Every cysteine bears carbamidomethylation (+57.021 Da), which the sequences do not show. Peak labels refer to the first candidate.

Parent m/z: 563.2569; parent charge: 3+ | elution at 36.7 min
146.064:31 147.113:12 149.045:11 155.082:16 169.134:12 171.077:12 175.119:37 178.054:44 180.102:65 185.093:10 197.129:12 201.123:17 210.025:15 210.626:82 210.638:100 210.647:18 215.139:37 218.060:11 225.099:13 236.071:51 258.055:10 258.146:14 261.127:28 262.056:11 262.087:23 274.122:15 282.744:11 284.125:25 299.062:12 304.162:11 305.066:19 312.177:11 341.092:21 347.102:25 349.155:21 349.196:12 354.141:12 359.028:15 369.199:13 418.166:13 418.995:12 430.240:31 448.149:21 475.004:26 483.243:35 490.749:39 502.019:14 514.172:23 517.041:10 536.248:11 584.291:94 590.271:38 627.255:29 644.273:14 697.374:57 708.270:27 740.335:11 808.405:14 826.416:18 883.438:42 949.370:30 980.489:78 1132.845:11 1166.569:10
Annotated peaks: y1 (175.119), y2 (312.177), y3 (369.199), y4 (483.243), y5 (584.291), y6 (697.374), y7 (826.416), y8 (883.438), y9 (980.489), y9^2+ (490.749), b2 (261.127), b6 (708.270), y7-18 (808.405), b2-64 (197.129), b6-64 (644.273), internal ADP (284.125), internal CAD (347.102), internal TCAD (448.149)
Leading candidate: IM(+15.99)TCADPGEITNGHR (99%)
Mods: oxidation on M2
Formula: C67H110N22O25S2
Monoisotopic mass: 1686.7454 Da
Mass error: +2.1 ppm
Bonds covered: 10 of 14
From protein: Seizure 6-like protein 2 (Sez6l2, Q4V9Z5)
Position in protein: 702-716
Taxon: Mus musculus
Measured neutral mass: 1686.749 Da

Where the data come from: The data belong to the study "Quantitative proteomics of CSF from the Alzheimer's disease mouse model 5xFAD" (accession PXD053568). The sample analysed here came from Mus musculus. The sample: material: cerebrospinal fluid. Digestion of the proteins employed trypsin. The measurements used Q Exactive HF as the mass spectrometer and HCD for fragmentation.